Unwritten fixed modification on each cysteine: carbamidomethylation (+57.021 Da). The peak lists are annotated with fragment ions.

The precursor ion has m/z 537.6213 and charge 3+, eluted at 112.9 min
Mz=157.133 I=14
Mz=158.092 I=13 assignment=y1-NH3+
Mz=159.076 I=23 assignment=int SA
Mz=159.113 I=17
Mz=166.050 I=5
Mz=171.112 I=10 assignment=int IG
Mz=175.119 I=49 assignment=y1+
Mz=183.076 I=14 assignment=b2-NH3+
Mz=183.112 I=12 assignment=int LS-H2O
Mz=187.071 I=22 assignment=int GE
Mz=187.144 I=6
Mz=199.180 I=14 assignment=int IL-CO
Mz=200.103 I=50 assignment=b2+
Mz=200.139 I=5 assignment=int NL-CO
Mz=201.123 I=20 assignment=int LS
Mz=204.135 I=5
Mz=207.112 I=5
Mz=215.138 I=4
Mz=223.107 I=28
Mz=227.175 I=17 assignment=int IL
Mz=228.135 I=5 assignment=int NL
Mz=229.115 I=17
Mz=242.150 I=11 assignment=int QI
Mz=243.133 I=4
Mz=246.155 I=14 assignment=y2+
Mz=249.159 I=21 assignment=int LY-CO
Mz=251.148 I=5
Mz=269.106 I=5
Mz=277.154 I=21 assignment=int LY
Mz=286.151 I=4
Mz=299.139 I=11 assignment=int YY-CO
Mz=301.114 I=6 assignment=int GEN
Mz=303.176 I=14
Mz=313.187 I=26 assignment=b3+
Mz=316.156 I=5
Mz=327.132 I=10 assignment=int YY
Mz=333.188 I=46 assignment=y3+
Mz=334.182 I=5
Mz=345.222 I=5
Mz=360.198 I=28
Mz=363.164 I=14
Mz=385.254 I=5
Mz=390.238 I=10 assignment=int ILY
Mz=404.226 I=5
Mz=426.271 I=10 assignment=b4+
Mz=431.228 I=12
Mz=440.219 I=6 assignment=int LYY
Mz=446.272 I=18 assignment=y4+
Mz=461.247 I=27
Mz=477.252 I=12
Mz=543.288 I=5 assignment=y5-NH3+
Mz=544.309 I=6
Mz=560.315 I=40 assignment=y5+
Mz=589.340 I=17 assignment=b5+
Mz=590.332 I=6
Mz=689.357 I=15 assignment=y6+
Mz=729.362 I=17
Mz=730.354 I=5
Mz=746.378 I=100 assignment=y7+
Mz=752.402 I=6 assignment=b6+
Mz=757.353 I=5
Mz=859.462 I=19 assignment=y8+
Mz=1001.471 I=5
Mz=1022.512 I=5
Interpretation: AQILYYIGENLSAR
Confidence: confident
Elemental formula: C73H115N19O22
Explained intensity: 69%
Cleavages seen: 12 of 13
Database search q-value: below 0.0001
From protein: Aldehyde dehydrogenase family protein (SPO3368, Q5LN44)
Taxon: Ruegeria pomeroyi
Measured neutral mass: 1609.842 Da

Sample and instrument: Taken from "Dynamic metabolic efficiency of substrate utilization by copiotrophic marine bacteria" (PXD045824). The study's record names Alteromonas macleodii and Ruegeria pomeroyi DSS-3. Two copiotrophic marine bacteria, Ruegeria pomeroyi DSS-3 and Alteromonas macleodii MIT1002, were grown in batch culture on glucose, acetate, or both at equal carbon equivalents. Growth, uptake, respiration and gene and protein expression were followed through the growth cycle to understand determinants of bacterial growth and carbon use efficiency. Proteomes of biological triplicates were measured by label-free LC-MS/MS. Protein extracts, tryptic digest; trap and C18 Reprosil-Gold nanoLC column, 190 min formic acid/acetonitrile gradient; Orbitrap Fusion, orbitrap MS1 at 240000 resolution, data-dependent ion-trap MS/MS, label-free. Conditions of this sample: strain: DSS-3; material: cells; medium: acetate. enzyme=trypsin. What were the spectra measured on? Orbitrap Fusion.